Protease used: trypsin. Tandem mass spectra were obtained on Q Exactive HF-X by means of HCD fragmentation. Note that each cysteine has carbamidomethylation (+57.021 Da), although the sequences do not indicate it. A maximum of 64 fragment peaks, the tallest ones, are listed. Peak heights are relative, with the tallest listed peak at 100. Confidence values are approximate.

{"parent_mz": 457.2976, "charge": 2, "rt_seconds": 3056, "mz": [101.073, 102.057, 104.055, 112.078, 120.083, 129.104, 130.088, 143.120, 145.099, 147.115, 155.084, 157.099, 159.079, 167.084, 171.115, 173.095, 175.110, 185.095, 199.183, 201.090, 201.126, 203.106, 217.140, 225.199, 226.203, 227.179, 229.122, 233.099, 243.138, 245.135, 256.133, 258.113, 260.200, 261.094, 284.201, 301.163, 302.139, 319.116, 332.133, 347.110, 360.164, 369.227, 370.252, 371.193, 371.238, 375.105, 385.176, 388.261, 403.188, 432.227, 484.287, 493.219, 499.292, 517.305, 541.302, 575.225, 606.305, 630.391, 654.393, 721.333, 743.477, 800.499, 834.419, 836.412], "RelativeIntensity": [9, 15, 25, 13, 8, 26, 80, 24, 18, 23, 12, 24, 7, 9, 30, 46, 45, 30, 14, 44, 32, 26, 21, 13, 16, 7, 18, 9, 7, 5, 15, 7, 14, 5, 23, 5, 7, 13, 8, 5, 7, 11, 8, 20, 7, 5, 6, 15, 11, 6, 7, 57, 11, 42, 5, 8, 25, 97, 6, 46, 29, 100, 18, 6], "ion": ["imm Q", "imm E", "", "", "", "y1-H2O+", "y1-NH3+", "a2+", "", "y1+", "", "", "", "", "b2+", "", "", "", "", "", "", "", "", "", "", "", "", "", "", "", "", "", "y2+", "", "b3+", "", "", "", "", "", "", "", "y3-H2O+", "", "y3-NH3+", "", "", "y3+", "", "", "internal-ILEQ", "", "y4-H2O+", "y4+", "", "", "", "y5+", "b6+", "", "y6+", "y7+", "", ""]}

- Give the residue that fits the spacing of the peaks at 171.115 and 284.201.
  With a residue mass of 113.084, leucine or isoleucine (L/I) matches the gap of 113.086.

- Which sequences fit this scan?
  LGILEQLK, probability 0.99

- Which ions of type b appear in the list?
  b2, b3 and b6.

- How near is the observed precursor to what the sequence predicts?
  The m/z should be 457.2895 in theory, so the error is +17.7 ppm.